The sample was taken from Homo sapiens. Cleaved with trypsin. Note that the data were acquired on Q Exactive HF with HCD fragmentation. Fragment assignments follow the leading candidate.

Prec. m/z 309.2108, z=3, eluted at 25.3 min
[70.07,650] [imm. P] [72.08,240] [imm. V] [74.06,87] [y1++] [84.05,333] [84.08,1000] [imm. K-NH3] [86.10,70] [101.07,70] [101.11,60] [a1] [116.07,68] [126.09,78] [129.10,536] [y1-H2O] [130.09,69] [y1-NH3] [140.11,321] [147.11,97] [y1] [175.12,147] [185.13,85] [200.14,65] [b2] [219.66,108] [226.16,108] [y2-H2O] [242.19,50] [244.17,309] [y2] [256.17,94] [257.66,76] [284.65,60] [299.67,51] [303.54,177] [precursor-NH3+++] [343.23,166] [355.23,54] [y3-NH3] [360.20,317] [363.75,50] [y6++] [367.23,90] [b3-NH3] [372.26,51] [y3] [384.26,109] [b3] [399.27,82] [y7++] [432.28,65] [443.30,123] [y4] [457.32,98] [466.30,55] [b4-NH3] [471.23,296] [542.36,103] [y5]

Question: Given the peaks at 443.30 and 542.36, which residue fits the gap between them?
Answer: Between the peaks lies a gap of 99.06, matching valine (V), for which the residue mass is 99.07.

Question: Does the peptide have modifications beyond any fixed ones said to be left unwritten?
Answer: Yes, list propionylation on K3.

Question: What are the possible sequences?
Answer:
* KAK(prop)VAKPK (0.85)
* K(prop)AKVAKPK (0.05)

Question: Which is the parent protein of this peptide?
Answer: Histone H1.2 (H1-2, P16403), residues 176 to 183.